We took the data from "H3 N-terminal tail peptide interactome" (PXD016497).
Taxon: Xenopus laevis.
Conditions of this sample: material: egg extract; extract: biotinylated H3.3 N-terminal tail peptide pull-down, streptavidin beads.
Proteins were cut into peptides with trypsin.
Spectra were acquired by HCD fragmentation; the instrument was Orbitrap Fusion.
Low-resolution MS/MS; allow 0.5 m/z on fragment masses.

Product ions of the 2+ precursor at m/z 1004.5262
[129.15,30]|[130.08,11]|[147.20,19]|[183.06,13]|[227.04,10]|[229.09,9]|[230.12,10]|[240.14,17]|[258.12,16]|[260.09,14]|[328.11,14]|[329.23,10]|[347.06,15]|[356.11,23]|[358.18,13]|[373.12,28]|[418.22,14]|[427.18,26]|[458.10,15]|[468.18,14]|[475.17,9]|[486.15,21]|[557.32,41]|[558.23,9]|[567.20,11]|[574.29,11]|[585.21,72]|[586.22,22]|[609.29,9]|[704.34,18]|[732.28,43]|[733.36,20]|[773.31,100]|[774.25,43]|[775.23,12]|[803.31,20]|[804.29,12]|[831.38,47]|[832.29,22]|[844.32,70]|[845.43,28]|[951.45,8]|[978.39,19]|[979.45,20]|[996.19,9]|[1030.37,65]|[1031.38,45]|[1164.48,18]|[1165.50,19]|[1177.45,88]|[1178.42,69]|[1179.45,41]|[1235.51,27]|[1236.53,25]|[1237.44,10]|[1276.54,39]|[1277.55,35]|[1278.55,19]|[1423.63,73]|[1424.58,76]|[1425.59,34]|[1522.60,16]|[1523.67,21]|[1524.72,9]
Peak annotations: y2 +LK at 260.09, y3 +S at 347.06, y4 +A at 418.22, y7 +PEE at 773.31, y8 +A at 844.32, y9 +W at 1030.37, y10 +F at 1177.45, y11 +V at 1276.54, y12 +F at 1423.63, y13 +V at 1522.60, b2 +KE at 258.12, b3 +D at 373.12, b4 +L at 486.15, b5 +V at 585.21, b6 +F at 732.28, b7 +V at 831.38, b8 +F at 978.39, b9 +W at 1164.48, b10 +A at 1235.51, b2-H2O at 240.14, b3-NH3 at 356.11, b4-H2O at 468.18, b5-H2O at 567.20, a2 at 230.12, a4 at 458.10, a6 at 704.34, a7 at 803.31, b5 iso1 at 586.22, b6 iso1 at 733.36, y7 iso1 at 774.25, b7 iso1 at 832.29, y8 iso1 at 845.43, y9 iso1 at 1031.38, y10 iso1 at 1178.42, b10 iso1 at 1236.53, y11 iso1 at 1277.55, y12 iso1 at 1424.58
Likeliest peptide: KEDLVFVFWAPEEASLK
Confidence in the match: 99%
Chemical formula: C96H142N20O27
Calculated mass: 2007.0353 Da
Precursor mass error: +1.3 ppm
Cleavages seen: 12 of 16
Observed mass: 2007.038 Da
Order not fixed by the main ion series: K1-E2, P11-E13, L16-K17